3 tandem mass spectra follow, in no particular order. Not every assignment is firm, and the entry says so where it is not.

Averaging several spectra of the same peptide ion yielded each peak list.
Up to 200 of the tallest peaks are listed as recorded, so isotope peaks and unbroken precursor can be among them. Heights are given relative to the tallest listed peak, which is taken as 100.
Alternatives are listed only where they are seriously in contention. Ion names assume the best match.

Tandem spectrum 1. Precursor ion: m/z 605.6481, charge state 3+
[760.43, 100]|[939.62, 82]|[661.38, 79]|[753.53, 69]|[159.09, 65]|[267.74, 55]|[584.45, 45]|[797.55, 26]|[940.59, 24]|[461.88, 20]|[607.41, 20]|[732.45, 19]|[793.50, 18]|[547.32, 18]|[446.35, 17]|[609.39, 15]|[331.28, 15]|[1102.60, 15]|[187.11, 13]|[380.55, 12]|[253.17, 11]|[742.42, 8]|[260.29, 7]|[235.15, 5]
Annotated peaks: 260.29 is y2, 331.28 is y3, 446.35 is y4, 753.53 is y7, 939.62 is y8, 547.32 is b6-17, 661.38 is b7-17, 1102.60 is b11-17, 159.09 is immonium W, 940.59 is y8+i
Proposed peptide: QSPGGHNVVWGLHDALK [0.90]

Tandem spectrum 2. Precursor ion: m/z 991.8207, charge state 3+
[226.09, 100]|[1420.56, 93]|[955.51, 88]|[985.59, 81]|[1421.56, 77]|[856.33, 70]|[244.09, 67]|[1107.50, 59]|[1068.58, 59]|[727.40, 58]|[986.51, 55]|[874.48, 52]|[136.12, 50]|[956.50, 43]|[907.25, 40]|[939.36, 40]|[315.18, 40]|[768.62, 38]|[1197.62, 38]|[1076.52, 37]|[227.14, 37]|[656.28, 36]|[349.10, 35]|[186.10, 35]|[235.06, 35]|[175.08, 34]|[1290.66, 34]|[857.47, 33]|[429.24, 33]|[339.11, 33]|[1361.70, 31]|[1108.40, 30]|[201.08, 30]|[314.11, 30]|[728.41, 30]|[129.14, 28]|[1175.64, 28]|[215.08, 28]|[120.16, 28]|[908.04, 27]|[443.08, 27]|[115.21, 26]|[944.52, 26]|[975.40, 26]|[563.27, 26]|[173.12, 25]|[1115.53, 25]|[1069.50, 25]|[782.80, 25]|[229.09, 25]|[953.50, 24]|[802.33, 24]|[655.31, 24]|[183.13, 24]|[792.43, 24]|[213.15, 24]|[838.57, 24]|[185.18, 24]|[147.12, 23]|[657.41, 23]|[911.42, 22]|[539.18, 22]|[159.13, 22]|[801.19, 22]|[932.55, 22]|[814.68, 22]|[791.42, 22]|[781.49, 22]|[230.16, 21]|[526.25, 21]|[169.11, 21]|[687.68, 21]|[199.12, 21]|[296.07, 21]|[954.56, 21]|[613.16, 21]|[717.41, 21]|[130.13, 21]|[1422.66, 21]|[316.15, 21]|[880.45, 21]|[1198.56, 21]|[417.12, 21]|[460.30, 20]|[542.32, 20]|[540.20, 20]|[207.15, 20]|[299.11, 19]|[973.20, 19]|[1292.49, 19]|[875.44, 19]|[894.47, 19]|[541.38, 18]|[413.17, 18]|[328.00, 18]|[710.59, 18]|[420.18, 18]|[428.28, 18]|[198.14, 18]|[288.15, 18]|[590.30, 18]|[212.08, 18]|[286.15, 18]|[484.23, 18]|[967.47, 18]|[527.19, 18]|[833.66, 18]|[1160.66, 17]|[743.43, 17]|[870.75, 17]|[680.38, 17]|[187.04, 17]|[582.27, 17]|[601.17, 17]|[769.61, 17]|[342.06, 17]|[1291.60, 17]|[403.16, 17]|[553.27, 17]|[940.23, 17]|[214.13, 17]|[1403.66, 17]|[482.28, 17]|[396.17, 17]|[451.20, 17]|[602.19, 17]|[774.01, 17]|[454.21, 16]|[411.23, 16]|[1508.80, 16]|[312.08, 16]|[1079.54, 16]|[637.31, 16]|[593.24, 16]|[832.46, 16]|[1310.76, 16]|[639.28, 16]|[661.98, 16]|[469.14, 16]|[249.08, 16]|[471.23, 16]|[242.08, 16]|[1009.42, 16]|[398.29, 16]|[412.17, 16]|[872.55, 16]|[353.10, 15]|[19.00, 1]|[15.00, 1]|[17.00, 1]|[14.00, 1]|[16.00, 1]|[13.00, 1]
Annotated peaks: 147.12 is y1, 244.09 is y2, 315.18 is y3, 429.24 is y4, 542.32 is y5, 656.28 is y6, 727.40 is y7, 856.33 is y8, 955.51 is y9, 1068.58 is y10, 1197.62 is y11, 1310.76 is y12, 833.66 is y15(2+), 832.46 is b15(2+), 953.50 is b17(2+), 226.09 is y2-18, 411.23 is y4-18, 639.28 is y6-17, 212.08 is b2-18, 802.33 is b7-17, 939.36 is b8-17, 299.11 is a3, 120.16 is immonium F, 728.41 is y7+i, 857.47 is y8+i, 940.23 is b8-17+i, 956.50 is y9+i, 1069.50 is y10+i, 1198.56 is y11+i
Proposed peptide: QTPESFEHPAPSEPQ[+0.9840]LEIVEANINAPK [0.60]; else Q[+0.9840]TPESFEHPAPSEPQLEIVEANINAPK [0.35]

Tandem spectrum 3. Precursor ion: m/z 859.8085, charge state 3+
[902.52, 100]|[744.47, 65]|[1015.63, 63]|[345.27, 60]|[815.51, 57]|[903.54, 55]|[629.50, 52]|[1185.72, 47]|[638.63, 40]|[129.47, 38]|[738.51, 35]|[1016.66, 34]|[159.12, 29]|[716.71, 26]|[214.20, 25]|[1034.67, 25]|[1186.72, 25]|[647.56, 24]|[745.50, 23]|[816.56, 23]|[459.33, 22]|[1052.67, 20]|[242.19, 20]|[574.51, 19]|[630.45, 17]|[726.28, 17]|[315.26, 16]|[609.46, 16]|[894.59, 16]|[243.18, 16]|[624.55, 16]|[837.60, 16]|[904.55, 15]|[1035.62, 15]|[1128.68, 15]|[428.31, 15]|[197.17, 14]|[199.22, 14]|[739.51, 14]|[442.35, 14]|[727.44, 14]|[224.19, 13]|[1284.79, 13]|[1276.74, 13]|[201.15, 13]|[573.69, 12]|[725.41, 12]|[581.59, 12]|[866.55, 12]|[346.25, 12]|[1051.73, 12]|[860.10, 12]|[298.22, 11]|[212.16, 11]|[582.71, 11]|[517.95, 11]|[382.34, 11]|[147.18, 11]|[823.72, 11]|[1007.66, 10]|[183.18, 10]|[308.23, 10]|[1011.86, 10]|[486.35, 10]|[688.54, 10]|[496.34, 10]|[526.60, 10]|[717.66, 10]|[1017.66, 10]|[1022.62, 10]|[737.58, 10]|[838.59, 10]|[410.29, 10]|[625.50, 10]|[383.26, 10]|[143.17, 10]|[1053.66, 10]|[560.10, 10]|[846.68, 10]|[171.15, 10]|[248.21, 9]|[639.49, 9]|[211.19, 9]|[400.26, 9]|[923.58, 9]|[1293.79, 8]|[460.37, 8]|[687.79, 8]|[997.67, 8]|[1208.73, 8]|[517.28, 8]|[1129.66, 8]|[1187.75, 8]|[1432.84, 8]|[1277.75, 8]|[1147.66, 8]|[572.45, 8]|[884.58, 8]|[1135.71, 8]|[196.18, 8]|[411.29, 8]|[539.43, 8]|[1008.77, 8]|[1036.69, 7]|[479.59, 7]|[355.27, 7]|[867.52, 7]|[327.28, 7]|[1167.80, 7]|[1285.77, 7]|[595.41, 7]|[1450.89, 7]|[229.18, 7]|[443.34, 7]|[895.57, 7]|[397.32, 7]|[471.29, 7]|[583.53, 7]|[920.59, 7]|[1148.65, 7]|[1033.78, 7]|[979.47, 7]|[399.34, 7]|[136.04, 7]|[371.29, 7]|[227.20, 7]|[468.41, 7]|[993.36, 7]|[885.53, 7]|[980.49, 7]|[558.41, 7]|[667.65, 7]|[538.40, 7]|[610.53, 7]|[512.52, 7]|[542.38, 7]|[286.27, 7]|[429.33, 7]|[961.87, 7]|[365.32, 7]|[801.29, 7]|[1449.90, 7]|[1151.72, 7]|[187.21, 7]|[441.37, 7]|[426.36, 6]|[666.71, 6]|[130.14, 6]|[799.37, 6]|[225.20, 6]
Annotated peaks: 147.18 is y1, 248.21 is y2, 345.27 is y3, 459.33 is y4, 572.45 is y5, 629.50 is y6, 315.26 is y6(2+), 744.47 is y7, 815.51 is y8, 902.52 is y9, 1015.63 is y10, 1128.68 is y11, 1185.72 is y12, 1284.79 is y13, 1011.86 is y20(2+), 242.19 is b2, 428.31 is b3, 920.59 is b8, 526.60 is b9(2+), 1293.79 is b11, 647.56 is b11(2+), 1449.90 is b13, 725.41 is b13(2+), 130.14 is y1-17, 441.37 is y4-18, 884.58 is y9-18, 224.19 is b2-18, 410.29 is b3-18, 538.40 is b4-18, 539.43 is b4-17, 1147.66 is b10-17, 1276.74 is b11-17, 1432.84 is b13-17, 214.20 is a2, 400.26 is a3, 159.12 is immonium W, 460.37 is y4+i, 630.45 is y6+i, 745.50 is y7+i, 816.56 is y8+i, 903.54 is y9+i, 1016.66 is y10+i, 1129.66 is y11+i, 1148.65 is b10-17+i, 1186.72 is y12+i, 1277.75 is b11-17+i, 1285.77 is y13+i, 1450.89 is b13+i
Proposed peptide: QLWKPPIGMLEVGILSAN[+0.9840]GLNPTK [0.95]

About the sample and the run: Derived from Zea mays. The experiment used HCD for fragmentation. Fragments were measured at unit resolution, so match them within 0.5 m/z.